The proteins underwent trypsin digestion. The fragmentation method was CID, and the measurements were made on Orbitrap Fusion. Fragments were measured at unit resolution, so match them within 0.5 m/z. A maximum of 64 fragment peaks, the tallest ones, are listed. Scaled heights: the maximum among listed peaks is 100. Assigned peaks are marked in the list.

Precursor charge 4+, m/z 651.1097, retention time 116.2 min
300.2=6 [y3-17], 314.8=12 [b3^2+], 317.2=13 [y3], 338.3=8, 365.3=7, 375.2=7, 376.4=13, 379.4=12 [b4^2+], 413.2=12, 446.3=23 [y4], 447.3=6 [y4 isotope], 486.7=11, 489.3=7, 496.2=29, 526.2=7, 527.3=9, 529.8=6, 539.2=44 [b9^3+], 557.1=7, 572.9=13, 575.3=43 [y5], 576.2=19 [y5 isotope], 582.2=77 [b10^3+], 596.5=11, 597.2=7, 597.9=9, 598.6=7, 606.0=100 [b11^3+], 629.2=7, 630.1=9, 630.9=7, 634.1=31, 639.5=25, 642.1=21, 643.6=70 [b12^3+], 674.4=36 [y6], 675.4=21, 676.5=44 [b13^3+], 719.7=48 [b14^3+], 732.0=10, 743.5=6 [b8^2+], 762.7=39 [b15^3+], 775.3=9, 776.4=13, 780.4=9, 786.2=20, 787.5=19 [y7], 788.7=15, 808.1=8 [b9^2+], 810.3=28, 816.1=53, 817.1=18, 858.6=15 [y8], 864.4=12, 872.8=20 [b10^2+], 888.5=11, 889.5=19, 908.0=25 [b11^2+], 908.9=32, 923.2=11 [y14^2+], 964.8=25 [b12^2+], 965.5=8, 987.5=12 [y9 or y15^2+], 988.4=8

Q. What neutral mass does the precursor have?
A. It comes to 2600.410 Da, via (m/z − 1.00728) × 4.

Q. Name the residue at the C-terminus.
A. It is arginine (R).

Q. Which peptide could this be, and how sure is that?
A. [TMT6plex]-RLEELEK[TMT6plex]EEEALVEEAAR
Certainty: 99%

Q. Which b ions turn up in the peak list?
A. b3, b4, b8, b9, b10, b11, b12, b13, b14 and b15.

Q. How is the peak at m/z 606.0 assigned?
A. The ion b11^3+ accounts for m/z 606.0: the first 11 residues (RLEELEKEEEA), charge 3+.

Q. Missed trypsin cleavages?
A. 2 left uncut: after R1 and K7.